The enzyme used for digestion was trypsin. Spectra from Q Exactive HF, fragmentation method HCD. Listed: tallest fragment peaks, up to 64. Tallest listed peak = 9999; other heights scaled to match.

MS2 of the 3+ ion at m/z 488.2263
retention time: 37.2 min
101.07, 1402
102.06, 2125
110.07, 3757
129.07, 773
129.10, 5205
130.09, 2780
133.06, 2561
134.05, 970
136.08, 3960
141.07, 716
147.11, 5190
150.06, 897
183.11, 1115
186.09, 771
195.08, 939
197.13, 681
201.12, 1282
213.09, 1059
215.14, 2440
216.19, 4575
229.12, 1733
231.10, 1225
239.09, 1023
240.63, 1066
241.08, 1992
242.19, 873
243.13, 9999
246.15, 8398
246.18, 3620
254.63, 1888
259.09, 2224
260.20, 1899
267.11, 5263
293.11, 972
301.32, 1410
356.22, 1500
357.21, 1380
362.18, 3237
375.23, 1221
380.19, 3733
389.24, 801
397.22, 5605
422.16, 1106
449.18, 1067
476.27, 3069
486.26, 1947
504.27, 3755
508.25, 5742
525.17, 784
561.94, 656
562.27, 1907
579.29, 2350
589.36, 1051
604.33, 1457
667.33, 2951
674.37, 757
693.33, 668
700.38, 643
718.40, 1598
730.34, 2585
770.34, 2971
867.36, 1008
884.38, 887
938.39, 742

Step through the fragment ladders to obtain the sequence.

Precursor m/z 488.2263, charge 3+, neutral mass 1461.657 Da.

Starting from water plus a proton (19.018), the y series reads from the C-terminus:
y1 147.11: +128.09 = K
y2 246.18: +99.07 = V
y3 375.23: +129.05 = E
y4 504.27: +129.04 = E
y5 667.33: +163.06 = Y
y6 770.34: +103.01 = C
y7 884.38: +114.04 = N
Interval from the last y ion to the full peptide (MH+): 578.28 = an unresolved gap

Series: b; read from: N-terminus; start: a proton (1.007):
b2 267.11: +266.10 = a gap, perhaps E + H
b3 380.19: +113.08 = L/I
b4 508.25: +128.06 = Q
b5 579.29: +71.04 = A
b6 693.33: +114.04 = N

These singly charged ions give only part of the sequence: [266.10 Da]LQANCYEEVK. Leu and Ile weigh the same, so both are written L.

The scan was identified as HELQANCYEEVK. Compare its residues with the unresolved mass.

266.10 Da is HE, whose residues add up to 266.102.
The whole peptide comes to 1461.656 Da, against 1461.657 measured.

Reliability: very high
What each peak is:
101.07  imm(Q)
102.06  imm(E)
110.07  imm(H)
129.10  y1-H2O
130.09  y1-NH3
136.08  imm(Y)
147.11  y1
186.09  internal AN
201.12  internal EV-CO
215.14  internal EL-CO
229.12  internal EV
231.10  internal EE-CO
241.08  internal EE-H2O
243.13  internal EL
246.18  y2
254.63  b4++
259.09  internal EE
267.11  b2
293.11  internal YE
357.21  y3-H2O
362.18  b3-H2O
375.23  y3
380.19  b3
422.16  internal YEE
486.26  y4-H2O
504.27  y4
508.25  b4
525.17  internal CYEE
562.27  b5-NH3
579.29  b5
667.33  y5
693.33  b6
770.34  y6
867.36  y7-NH3
884.38  y7
938.39  y8-NH3